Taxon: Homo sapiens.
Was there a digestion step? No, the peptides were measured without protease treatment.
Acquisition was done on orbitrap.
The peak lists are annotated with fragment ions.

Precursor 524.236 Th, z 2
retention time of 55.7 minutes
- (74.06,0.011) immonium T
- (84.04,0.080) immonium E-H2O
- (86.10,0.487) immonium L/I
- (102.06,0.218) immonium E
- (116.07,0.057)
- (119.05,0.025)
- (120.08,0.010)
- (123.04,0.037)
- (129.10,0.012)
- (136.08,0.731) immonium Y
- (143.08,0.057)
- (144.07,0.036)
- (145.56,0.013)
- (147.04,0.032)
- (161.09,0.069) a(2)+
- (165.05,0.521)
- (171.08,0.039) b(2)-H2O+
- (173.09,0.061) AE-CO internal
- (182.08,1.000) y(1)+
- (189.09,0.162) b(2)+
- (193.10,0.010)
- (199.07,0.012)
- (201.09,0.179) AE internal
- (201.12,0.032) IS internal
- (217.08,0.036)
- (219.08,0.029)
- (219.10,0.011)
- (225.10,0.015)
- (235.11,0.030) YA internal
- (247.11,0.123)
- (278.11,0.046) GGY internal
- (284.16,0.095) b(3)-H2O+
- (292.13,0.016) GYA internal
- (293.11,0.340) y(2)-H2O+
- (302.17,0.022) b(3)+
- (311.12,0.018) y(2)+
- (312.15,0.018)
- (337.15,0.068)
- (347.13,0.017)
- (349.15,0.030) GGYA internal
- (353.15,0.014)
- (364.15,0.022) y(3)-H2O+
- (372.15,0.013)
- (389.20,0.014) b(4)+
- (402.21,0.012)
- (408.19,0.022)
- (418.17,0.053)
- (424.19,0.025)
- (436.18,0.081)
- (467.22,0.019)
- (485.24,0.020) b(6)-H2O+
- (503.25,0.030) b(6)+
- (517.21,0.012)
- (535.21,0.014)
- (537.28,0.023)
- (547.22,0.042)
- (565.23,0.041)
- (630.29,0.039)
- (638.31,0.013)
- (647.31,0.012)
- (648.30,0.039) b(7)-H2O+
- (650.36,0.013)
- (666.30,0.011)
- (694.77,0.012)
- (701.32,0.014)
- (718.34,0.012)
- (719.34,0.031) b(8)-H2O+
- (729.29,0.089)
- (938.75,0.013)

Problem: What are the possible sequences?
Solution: STISGGYAEY 99%

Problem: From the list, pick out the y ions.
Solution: y1 and y2.

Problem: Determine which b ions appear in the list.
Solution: b2, b3, b4 and b6.

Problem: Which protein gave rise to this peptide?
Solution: Quinone oxidoreductase (CRYZ, Q08257), residues 97 to 106.

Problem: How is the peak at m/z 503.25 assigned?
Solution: m/z 503.25 is assigned as b(6)+, that is, the first 6 residues (STISGG), charge 1+.